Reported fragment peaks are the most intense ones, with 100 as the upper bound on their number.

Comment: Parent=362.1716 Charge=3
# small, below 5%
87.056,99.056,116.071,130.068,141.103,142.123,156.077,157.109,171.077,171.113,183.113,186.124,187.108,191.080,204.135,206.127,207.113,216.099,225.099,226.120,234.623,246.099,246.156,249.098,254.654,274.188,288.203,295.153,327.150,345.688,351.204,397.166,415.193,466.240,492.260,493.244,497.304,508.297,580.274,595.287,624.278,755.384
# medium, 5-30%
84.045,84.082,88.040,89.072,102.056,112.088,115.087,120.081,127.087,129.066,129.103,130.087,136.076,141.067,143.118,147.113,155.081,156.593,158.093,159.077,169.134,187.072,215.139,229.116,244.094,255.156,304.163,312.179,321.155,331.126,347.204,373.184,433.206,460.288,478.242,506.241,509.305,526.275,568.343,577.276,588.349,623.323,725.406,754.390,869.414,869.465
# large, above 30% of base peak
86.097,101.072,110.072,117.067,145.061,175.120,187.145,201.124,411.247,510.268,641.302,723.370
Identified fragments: y1 at 175.120, y2 at 312.179, y2²⁺ at 156.593, y3 at 411.247, y3²⁺ at 206.127, y4 at 526.275, y5 at 641.302, y5²⁺ at 321.155, y6 at 754.390, y7 at 869.414, b2 at 145.061, b3 at 216.099, b4 at 331.126, y1-H2O at 157.109, y1-NH3 at 158.093, y2-NH3 at 295.153, y5-NH3 at 624.278, a2 at 117.067, GAD internal at 244.094, L/I immonium at 86.097, D immonium at 88.040, H immonium at 110.072, R-NH3 immonium at 112.088
Best match: SGADIDDVHR, 99%
Chemical formula: C43H69N15O18
Calculated monoisotopic mass: 1083.4945 Da
Precursor error: -1.4 ppm
Cleavages seen: 8 of 9
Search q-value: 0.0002
From protein: Pyruvate kinase (pyk2, A0ABY3Z8J8)
Residues: 195-204
Species: Streptomyces rimosus
Measured neutral mass: 1083.493 Da
Stretches of unproven order: S1-G2

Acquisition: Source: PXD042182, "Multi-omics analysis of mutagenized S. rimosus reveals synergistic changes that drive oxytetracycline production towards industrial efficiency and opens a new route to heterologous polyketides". The sample was taken from Streptomyces rimosus subsp. rimosus. Sample details: material: cells. The proteins underwent trypsin digestion. Mass spectrometer: Q Exactive HF. The software merged each recognised isotope cluster into one peak at charge 1.